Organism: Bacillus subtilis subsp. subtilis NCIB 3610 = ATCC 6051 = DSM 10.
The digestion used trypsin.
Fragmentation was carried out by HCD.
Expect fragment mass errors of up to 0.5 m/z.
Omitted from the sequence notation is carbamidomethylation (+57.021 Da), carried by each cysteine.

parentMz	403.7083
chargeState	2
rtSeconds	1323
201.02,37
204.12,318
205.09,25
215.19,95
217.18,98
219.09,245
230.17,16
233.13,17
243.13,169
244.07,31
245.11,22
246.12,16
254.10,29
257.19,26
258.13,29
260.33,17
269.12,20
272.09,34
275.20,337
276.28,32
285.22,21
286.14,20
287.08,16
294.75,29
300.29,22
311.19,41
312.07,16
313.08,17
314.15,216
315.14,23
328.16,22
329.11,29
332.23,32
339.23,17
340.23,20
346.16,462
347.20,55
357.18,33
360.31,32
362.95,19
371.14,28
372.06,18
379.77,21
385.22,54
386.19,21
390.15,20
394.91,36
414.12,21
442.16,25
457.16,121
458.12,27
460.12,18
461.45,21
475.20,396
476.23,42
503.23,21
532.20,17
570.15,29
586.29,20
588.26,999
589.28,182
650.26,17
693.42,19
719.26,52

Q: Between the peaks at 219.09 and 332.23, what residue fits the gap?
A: The separation is 113.14, consistent with leucine or isoleucine (L/I) at residue mass 113.08.

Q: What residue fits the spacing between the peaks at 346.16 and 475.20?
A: The spacing of 129.04 matches glutamate (E), whose residue mass is 129.04.

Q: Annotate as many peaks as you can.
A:
y2 +GK 204.12
y3 +A 275.20
y4 +A 346.16
y5 +E 475.20
y6 +L 588.26
y7 +M 719.26
b2 +SM 219.09
b3 +L 332.23
y3-H2O 257.19
y3-NH3 258.13
y4-H2O 328.16
y4-NH3 329.11
y5-H2O 457.16
b2-H2O 201.02
b3-H2O 314.15
y5 iso1 476.23
y6 iso1 589.28

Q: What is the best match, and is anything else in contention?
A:
1. SMLEAAGK [0.99]

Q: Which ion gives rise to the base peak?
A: m/z: 588.26 | Ion: y6 | Description: the last 6 residues (LEAAGK), charge 1+